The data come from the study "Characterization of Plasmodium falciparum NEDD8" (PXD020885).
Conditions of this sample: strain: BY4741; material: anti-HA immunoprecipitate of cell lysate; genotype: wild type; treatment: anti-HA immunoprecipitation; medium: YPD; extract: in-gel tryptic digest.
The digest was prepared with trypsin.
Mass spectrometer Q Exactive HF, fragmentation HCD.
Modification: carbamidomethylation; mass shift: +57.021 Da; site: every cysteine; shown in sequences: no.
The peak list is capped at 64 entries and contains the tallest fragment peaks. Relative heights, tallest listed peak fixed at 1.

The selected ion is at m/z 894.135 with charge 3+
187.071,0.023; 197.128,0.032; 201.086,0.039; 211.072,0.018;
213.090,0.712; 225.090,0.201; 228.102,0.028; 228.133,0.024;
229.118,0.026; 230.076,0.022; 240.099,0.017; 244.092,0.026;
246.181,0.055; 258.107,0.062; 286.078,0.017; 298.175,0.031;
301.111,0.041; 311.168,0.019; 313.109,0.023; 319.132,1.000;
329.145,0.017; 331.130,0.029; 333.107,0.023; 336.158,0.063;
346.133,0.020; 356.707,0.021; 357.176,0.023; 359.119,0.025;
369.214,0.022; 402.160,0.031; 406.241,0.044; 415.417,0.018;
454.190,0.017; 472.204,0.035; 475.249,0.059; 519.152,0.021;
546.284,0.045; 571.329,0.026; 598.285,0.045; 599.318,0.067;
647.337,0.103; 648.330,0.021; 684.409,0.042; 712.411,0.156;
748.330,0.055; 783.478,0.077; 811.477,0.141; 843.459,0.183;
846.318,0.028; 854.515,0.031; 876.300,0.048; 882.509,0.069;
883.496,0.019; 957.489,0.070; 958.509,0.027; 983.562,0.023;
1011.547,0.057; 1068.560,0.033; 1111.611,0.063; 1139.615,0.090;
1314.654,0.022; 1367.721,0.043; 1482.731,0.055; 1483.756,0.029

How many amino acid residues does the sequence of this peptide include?
Number of residues: 25.

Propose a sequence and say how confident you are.
RNNTIIVAEGALDDQLNPVTANDVK, firm, 99%

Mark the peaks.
{"y4-H2O++": 229.118, "internal AEG-H2O": 240.099, "y2": 246.181, "internal AEG": 258.107, "internal PVT": 298.175, "internal AND": 301.111, "internal NPV": 311.168, "internal NDV": 329.145, "b6++": 356.707, "internal DQL": 357.176, "internal DDQ": 359.119, "internal PVTA": 369.214, "internal TAND": 402.160, "b7++": 406.241, "internal LDDQ": 472.204, "y4": 475.249, "y5": 546.284, "a5": 571.329, "b5": 599.318, "y6": 647.337, "y12-H2O++": 648.330, "a6": 684.409, "b6": 712.411, "a7": 783.478, "b7": 811.477, "y8": 843.459, "a8": 854.515, "b8": 882.509, "y9": 957.489, "a9": 983.562, "b9": 1011.547, "b10": 1068.560, "a11": 1111.611, "b11": 1139.615, "b13": 1367.721, "b14": 1482.731}